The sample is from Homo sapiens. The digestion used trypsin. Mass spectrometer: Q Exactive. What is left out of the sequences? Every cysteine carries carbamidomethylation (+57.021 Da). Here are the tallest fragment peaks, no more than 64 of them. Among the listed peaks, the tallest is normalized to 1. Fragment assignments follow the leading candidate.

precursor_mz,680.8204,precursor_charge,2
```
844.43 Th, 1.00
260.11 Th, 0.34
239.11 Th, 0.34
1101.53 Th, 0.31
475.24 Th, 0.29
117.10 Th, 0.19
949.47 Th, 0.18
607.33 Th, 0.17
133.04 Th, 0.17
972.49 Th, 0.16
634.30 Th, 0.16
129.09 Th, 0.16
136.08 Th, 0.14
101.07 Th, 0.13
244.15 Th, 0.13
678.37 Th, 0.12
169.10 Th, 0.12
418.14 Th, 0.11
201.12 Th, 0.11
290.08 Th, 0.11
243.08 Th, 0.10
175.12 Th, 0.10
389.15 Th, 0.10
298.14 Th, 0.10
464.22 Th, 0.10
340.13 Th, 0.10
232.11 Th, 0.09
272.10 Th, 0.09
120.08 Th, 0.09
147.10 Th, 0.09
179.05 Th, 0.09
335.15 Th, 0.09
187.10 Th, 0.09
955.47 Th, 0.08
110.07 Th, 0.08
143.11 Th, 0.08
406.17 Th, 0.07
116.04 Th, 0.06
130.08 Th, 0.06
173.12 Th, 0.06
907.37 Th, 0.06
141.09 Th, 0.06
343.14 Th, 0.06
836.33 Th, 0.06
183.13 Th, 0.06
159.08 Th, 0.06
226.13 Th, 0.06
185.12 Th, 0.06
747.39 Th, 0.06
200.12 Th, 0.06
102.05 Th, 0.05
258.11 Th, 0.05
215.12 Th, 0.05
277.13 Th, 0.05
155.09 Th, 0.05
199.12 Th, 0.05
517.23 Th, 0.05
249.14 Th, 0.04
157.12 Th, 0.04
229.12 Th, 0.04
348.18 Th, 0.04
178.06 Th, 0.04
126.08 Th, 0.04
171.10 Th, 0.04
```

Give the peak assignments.
y(1) +R at 175.12 | y(2) +C at 335.15 | y(5) +GLE at 634.30 | y(6) +L at 747.39 | y(7) +P at 844.43 | y(8) +Q at 972.49 | y(9) +E at 1101.53 | b(2) +VC at 260.11 | b(3) +E at 389.15 | y(8)-NH3 at 955.47 | a(2) at 232.11 | internal CEQ at 418.14 | imm. Q at 101.07 | imm. C(cam) at 133.04

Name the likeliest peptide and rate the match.
VCEQPLGLECR (prob. 0.99)

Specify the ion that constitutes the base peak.
You are looking at y(7) at m/z 844.43, which corresponds to the last 7 residues (PLGLECR), charge 1+.

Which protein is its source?
Mucin-5B (MUC5B, Q9HC84), residues 2351 to 2361.